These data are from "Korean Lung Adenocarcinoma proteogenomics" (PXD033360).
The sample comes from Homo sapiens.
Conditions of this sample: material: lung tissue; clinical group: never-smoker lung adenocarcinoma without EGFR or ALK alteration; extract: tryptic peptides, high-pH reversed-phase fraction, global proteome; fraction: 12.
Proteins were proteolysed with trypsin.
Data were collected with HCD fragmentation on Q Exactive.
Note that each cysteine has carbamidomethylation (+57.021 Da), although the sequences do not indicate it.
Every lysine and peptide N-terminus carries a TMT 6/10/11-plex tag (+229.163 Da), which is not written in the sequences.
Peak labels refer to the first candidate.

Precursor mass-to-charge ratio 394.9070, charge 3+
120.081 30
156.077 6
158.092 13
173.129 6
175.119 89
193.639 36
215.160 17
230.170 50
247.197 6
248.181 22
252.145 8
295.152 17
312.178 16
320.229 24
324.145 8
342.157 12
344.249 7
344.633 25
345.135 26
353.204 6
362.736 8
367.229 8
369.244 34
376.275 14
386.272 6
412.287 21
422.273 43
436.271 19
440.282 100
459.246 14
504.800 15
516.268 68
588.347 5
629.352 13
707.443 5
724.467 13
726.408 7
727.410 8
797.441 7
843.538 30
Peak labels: y1 = 175.119, y2 = 312.178, y3 = 459.246, y4 = 516.268, y5 = 629.352, y6 = 726.408, y7 = 797.441, b1 = 386.272, b1^2 = 193.639, b5 = 724.467, b5^2 = 362.736, b6^2 = 436.271, b7^2 = 504.800, y1-NH3 = 158.092, y2-NH3 = 295.152, b2-NH3 = 440.282, b5-NH3 = 707.443, int. GFH = 342.157, imm(F) = 120.081, whole tag = 230.170
Call: RAPIGFHR - very strong, 99%
Modified residues: only the fixed ones
Molecular formula: C51[13C]4H88N17[15N]O11
Calculated mass: 1181.6984 Da
Bond coverage: 7 of 7
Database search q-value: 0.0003
Organism: Homo sapiens
Measured neutral mass: 1181.699 Da